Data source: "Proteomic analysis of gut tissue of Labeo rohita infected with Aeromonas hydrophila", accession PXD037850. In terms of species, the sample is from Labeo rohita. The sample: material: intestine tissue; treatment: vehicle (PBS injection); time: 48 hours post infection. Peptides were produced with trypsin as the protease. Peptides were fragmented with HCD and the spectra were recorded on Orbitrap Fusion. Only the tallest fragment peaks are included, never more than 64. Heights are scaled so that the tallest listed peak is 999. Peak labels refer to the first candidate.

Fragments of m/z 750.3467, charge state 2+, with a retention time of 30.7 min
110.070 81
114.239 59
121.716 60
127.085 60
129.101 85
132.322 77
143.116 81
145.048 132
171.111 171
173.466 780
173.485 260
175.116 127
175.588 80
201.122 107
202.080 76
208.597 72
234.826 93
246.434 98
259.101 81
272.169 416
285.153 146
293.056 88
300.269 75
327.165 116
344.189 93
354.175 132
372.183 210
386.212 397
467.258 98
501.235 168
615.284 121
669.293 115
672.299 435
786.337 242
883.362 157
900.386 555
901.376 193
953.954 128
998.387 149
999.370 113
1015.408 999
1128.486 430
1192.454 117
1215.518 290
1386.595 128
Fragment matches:
* 143.116 = a2
* 171.111 = b2
* 175.116 = y1
* 201.122 = int SL
* 202.080 = int NS
* 259.101 = int GNS
* 272.169 = y2
* 285.153 = b3
* 344.189 = a4
* 354.175 = b4-H2O
* 372.183 = b4
* 386.212 = y3
* 467.258 = b5-H2O
* 501.235 = y4
* 615.284 = y5
* 672.299 = y6
* 786.337 = y7
* 883.362 = y8-NH3
* 900.386 = y8
* 998.387 = y9-NH3
* 1015.408 = y9
* 1128.486 = y10
* 1215.518 = y11
* 1386.595 = y13
Likeliest peptide: IGNSLDNNGNDNPR - high
PTMs: none | Mass error: +1.9 ppm | Bond coverage: 13 of 13 | Measured neutral mass: 1498.679 Da